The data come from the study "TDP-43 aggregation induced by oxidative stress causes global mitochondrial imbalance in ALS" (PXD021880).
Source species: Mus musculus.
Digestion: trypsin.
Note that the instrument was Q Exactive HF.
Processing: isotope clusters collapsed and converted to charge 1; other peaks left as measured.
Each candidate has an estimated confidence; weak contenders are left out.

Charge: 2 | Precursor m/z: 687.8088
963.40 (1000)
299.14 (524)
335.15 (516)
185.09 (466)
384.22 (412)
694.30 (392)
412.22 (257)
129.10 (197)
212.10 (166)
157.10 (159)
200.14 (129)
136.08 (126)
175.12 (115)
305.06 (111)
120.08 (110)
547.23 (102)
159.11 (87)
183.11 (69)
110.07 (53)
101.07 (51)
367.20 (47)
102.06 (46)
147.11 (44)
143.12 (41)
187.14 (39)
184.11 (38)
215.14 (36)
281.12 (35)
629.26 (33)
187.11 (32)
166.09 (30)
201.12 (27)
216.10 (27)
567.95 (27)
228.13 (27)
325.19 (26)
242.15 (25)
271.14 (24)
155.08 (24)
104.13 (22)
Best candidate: SPNIPGDFPDC(cam)R
Match probability: 99%
PTMs: carbamidomethylation on C11
Chemical formula: C58H87N17O20S
Monoisotopic mass: 1373.6034 Da
Precursor mass error: -0.3 ppm
Share of listed intensity explained: 80%
Bond coverage: 7 of 11
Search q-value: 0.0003
Organism: Mus musculus
Observed mass: 1373.603 Da
Order not shown by the fragments: S1-P2, P5-D7, P9-D10
Peak identities: y8 = 963.40; b3 = 299.14; y2 = 335.15; b2 = 185.09; a4 = 384.22; y5 = 694.30; b4 = 412.22; internal PN = 212.10; a2 = 157.10; internal NI-CO = 200.14; y1 = 175.12; imm(F) = 120.08; y4 = 547.23; internal PN-CO = 184.11; b3-H2O = 281.12; internal PGDFPD = 629.26; internal NI = 228.13; internal PNI = 325.19; a3 = 271.14; internal PG = 155.08